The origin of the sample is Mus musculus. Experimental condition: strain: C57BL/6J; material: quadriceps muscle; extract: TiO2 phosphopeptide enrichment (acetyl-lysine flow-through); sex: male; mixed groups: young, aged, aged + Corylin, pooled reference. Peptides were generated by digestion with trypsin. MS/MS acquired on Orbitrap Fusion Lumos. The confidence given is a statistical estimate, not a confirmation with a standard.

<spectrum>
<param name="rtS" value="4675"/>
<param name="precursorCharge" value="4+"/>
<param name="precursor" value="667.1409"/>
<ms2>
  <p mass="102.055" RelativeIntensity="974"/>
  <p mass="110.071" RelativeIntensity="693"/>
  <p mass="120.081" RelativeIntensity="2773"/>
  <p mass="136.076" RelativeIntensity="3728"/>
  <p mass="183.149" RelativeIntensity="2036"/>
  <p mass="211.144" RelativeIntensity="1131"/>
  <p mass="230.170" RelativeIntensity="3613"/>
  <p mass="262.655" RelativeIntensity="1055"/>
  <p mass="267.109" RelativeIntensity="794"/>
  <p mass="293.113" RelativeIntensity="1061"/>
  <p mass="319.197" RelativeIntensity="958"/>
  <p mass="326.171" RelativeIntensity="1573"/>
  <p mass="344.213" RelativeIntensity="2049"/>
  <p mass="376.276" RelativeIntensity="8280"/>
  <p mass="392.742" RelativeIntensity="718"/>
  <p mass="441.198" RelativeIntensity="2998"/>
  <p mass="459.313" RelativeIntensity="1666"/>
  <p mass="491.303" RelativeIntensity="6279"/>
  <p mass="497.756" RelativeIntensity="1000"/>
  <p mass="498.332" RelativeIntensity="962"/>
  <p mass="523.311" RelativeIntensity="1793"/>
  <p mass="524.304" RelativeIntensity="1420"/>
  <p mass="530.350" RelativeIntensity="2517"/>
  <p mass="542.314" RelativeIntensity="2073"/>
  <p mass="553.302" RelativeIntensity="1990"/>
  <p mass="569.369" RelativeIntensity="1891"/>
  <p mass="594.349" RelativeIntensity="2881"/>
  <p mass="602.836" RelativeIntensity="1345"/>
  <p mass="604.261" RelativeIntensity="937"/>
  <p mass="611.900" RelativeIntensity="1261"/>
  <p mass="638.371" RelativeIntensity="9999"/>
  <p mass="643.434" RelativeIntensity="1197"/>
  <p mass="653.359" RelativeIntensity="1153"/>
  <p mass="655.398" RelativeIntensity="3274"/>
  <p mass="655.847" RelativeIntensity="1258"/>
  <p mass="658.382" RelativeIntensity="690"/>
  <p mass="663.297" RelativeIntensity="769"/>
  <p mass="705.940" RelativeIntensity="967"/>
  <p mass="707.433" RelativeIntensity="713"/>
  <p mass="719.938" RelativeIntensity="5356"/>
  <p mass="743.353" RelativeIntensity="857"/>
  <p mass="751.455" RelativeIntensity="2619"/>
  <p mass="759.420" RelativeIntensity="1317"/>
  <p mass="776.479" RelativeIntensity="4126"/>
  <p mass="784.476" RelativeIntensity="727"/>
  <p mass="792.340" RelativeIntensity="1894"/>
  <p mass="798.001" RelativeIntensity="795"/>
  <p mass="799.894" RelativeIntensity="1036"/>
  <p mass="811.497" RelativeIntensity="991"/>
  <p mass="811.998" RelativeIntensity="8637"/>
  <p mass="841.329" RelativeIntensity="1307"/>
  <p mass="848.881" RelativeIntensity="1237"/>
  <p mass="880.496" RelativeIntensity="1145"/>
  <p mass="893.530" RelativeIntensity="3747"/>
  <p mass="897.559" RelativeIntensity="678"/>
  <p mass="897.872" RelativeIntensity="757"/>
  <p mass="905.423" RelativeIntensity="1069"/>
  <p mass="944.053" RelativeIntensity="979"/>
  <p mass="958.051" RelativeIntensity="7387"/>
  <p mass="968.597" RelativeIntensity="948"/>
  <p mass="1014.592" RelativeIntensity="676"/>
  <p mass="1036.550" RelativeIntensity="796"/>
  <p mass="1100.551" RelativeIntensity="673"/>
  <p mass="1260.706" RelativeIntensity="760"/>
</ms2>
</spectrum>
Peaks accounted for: [(638.37, "y3"), (812.00, "b11++"), (376.28, "y1"), (958.05, "b13++"), (491.30, "y2"), (719.94, "b9++"), (776.48, "b10++"), (893.53, "b12++"), (136.08, "imm Y"), (230.17, "tag ion"), (655.40, "b4"), (120.08, "imm F"), (751.46, "y4"), (542.31, "b3"), (344.21, "b1"), (183.15, "internal IP-CO"), (524.30, "b3-H2O"), (611.90, "b7++"), (880.50, "y5"), (211.14, "internal IP"), (293.11, "internal YE"), (102.06, "imm E"), (784.48, "internal PLK[+229.1629]SE"), (897.56, "internal PLK[+229.1629]SEL"), (1014.59, "b14++")]
Rank 1: [+229.1629]-NPTIPLK[+229.1629]SELAYEIFDK[+229.1629] - 99%
Monoisotopic mass: 2664.5347 Da; Bonds covered: 12 of 16; Source protein: Myomesin 2 (Myom2, Q14BI5); Location: 1013-1029; Protein's organism: Mus musculus; Neutral mass: 2664.534 Da; Order not fixed by the main ion series: P2-T3, P5-K7, S8-E9